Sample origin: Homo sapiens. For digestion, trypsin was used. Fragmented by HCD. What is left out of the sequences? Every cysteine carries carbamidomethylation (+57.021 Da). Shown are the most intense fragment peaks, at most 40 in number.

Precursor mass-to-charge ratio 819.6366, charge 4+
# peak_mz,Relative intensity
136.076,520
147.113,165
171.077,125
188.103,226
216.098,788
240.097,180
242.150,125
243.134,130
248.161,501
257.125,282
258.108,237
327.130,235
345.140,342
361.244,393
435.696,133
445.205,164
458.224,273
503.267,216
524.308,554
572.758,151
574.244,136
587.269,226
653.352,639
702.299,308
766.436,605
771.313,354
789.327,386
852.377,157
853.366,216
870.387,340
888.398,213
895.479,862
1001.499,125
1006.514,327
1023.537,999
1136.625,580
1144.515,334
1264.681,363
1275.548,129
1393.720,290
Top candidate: NTELEDSVQQMYTTNQEQLQEIEYLTK
Confidence in the match: 0.99
PTMs: none | Backbone bonds with an ion: 20 of 26 | Taxon: Homo sapiens | Order not shown by the fragments: N1-T2, Y12-Q16
Interpreted peaks: y1 +K = 147.113, y2 +T = 248.161, y3 +L = 361.244, y4 +Y = 524.308, y5 +E = 653.352, y6 +I = 766.436, y7 +E = 895.479, y8 +Q = 1023.537, y9 +L = 1136.625, y10 +Q = 1264.681, y11 +E = 1393.720, b2 +NT = 216.098, b3 +E = 345.140, b4 +L = 458.224, b5 +E = 587.269, b6 +D = 702.299, b7 +S = 789.327, b8 +V = 888.398, b10 +QQ = 1144.515, b11 +M = 1275.548, y8-NH3 = 1006.514, y8-H2O++ = 503.267, b3-H2O = 327.130, b7-H2O = 771.313, b8-H2O = 870.387, a2 = 188.103, int(QE-H2O) = 240.097, int(QL) = 242.150, int(EL) = 243.134, int(QQ) = 257.125, int(QE) = 258.108, int(TTNQ) = 445.205, imm(Y) = 136.076